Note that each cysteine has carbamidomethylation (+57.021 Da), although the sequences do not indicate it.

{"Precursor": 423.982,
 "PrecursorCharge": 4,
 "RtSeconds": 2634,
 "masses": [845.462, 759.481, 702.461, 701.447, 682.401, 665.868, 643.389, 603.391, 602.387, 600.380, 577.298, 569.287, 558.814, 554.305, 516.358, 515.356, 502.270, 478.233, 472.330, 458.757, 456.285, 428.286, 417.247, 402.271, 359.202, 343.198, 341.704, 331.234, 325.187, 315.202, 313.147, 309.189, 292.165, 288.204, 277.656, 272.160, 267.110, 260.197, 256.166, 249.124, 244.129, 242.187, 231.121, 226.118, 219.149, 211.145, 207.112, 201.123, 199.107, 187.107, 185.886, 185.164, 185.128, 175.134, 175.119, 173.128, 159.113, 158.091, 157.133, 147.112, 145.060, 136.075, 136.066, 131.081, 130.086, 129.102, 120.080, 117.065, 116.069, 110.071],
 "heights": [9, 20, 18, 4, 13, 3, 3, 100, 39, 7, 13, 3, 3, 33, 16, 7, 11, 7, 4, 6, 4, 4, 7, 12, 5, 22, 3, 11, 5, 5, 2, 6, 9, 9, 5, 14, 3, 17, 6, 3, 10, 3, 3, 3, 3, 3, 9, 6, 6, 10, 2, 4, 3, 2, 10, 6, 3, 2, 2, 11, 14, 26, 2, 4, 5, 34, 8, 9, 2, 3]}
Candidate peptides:
1. AYKDVLSAYKHELR: 0.99
Formula: C77H121N21O22; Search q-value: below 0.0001; From protein: Ribosomal protein RPS6 (TGRH88_009220, A0A7J6KCE7); Position in protein: 263-276; Neutral mass: 1691.899 Da; Order not fixed by the main ion series: A1-D4
Peak assignments: 110.071 [Imm-H] | 136.075 [Imm-Y] | 158.091 [y1-NH3] | 175.119 [y1] | 207.112 [a2] | 272.160 [internal LSA] | 277.656 [y4²⁺] | 288.204 [y2] | 341.704 [y5²⁺] | 343.198 [internal KDV] | 417.247 [y3] | 456.285 [internal KDVL] | 458.757 [y7²⁺] | 478.233 [b4] | 502.270 [y8²⁺] | 554.305 [y4] | 558.814 [y9²⁺] | 577.298 [b5] | 682.401 [y5] | 845.462 [y6]

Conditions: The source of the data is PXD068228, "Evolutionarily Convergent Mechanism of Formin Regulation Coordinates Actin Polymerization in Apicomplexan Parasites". The sample is from Toxoplasma gondii ME49. Sample conditions: strain: ME49; extract: in-gel tryptic digest. Digestion enzyme: trypsin. Measurements were performed with Orbitrap Eclipse as the instrument.